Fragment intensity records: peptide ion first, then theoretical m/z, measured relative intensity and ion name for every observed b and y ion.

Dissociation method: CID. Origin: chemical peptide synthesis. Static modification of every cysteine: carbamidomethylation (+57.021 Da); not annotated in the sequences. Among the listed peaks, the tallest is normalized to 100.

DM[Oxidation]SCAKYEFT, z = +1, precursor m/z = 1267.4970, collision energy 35
510.132 4 b4
581.169 17 b5
687.335 18 y5
709.264 12 b6
758.372 11 y6
872.328 45 b7
918.403 8 y7
1001.370 68 b8
1005.435 16 y8
1148.439 100 b9
1152.470 81 y9

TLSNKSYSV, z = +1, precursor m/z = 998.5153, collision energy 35
416.214 7 b4
544.309 32 b5
583.309 20 y5
631.341 58 b6
697.352 19 y6
784.384 52 y7
794.404 100 b7
881.436 60 b8
897.468 2 y8

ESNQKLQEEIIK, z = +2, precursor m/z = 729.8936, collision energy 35
260.197 14 y2
331.125 1 b3
373.281 15 y3
459.183 9 b4
479.235 1 b8^2
500.806 7 y8^2
502.324 36 y4
543.757 8 b9^2
564.835 4 y9^2
587.278 5 b5
600.299 9 b10^2
621.856 39 y10^2
631.366 27 y5
656.841 7 b11^2
665.372 81 y11^2
700.362 18 b6
759.425 44 y6
828.421 9 b7
872.509 100 y7
957.464 20 b8
1000.604 47 y8
1086.506 17 b9
1128.662 9 y9
1199.590 26 b10
1242.705 1 y10
1312.674 25 b11

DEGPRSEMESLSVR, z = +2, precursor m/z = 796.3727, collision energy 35
561.336 9 y5
645.827 2 y11^2
674.338 66 y12^2
690.378 2 y6
738.859 100 y13^2
771.327 3 b7
821.419 6 y7
950.461 2 y8
1031.410 6 b9
1037.493 5 y9
1118.442 1 b10
1231.526 2 b11
1318.558 1 b12
1417.626 2 b13

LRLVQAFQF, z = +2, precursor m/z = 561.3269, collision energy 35
166.086 6 y1
270.192 3 b2
294.145 14 y2
341.224 2 b6^2
414.758 23 b7^2
441.213 9 y3
478.787 100 b8^2
482.345 16 b4
512.250 11 y4
610.404 20 b5
640.309 9 y5
681.441 19 b6
739.377 2 y6
828.509 40 b7
852.461 4 y7
956.568 17 b8

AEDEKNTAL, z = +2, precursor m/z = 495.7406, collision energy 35
201.087 37 b2
203.139 10 y2
304.187 3 y3
316.114 10 b3
394.675 15 b7^2
395.701 5 y7^2
418.230 6 y4
430.193 100 b8^2
445.157 18 b4
460.222 6 y8^2
546.325 14 y5
573.251 5 b5
675.367 13 y6
687.294 4 b6
788.342 23 b7
790.394 90 y7
859.379 82 b8

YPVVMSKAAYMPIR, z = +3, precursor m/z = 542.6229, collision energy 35
261.123 10 b2
340.183 2 y5^2
360.192 7 b3
385.256 21 y3
411.221 2 y7^2
438.736 2 b8^2
459.260 9 b4
474.255 6 b9^2
475.268 4 y8^2
516.296 25 y4
518.784 8 y9^2
555.786 3 b10^2
584.304 25 y10^2
590.301 4 b5
621.307 5 b11^2
633.839 73 y11^2
677.333 2 b6
679.360 17 y5
683.373 100 y12^2
726.375 2 b13^2
731.899 37 y13^2
750.397 9 y6
805.428 5 b7
821.434 9 y7
947.502 2 b9
1036.561 1 y9
1110.565 1 b10

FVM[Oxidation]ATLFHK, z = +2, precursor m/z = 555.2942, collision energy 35
247.144 21 b2
284.172 11 y2
358.708 4 y6^2
394.180 28 b3
431.240 20 y3
432.226 83 y7^2
465.217 14 b4
481.760 28 y8^2
482.241 23 b8^2
544.324 45 y4
566.264 6 b5
645.372 38 y5
679.348 13 b6
716.409 75 y6
826.417 6 b7
863.444 100 y7
962.513 10 y8
963.476 25 b8

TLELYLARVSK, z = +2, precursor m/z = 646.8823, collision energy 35
215.139 28 b2
234.145 11 y2
333.213 10 y3
344.182 35 b3
418.753 5 y7^2
457.266 17 b4
475.295 19 y8^2
480.779 8 b8^2
489.314 28 y4
530.313 1 b9^2
539.816 75 y9^2
560.352 55 y5
573.830 6 b10^2
596.358 12 y10^2
620.329 15 b5
673.436 70 y6
733.413 5 b6
804.450 2 b7
836.499 100 y7
949.583 52 y8
960.551 24 b8
1059.620 35 b9
1078.625 44 y9
1146.652 24 b10

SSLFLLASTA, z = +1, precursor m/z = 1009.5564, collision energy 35
462.256 4 y5
548.308 7 b5
575.340 4 y6
661.392 26 b6
722.408 4 y7
732.429 100 b7
819.461 48 b8
920.509 61 b9